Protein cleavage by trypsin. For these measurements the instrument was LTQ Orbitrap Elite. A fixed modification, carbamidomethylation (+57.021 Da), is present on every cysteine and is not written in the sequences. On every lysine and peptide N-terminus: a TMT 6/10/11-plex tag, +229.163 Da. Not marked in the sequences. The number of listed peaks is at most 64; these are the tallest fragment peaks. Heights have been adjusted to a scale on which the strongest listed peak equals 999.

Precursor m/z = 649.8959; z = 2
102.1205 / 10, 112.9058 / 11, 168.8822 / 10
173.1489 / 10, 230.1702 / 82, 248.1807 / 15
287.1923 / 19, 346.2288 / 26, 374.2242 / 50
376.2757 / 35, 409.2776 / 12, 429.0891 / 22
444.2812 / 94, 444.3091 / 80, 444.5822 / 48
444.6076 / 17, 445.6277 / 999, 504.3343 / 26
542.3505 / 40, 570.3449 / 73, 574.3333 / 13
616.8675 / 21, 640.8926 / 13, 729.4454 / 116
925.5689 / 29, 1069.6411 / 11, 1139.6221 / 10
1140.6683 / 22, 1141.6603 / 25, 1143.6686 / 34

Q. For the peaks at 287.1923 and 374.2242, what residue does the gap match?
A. The gap amounts to 87.0319; the matching residue is serine (S) at residue mass 87.0320.

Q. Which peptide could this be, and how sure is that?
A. GSPVPQGAK - 0.99

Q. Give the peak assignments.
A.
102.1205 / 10 [unassigned], 112.9058 / 11 [unassigned], 168.8822 / 10 [unassigned]
173.1489 / 10 [unassigned], 230.1702 / 82 [intact tag], 248.1807 / 15 [unassigned]
287.1923 / 19 [b1], 346.2288 / 26 [a2], 374.2242 / 50 [b2]
376.2757 / 35 [y1], 409.2776 / 12 [unassigned], 429.0891 / 22 [unassigned]
444.2812 / 94 [unassigned], 444.3091 / 80 [unassigned], 444.5822 / 48 [unassigned]
444.6076 / 17 [unassigned], 445.6277 / 999 [unassigned], 504.3343 / 26 [y3]
542.3505 / 40 [a4], 570.3449 / 73 [b4], 574.3333 / 13 [unassigned]
616.8675 / 21 [unassigned], 640.8926 / 13 [p-H2O^2+], 729.4454 / 116 [y5]
925.5689 / 29 [y7], 1069.6411 / 11 [unassigned], 1139.6221 / 10 [unassigned]
1140.6683 / 22 [unassigned], 1141.6603 / 25 [unassigned], 1143.6686 / 34 [unassigned]

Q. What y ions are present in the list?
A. y1, y3, y5 and y7.

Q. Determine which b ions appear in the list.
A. b1, b2 and b4.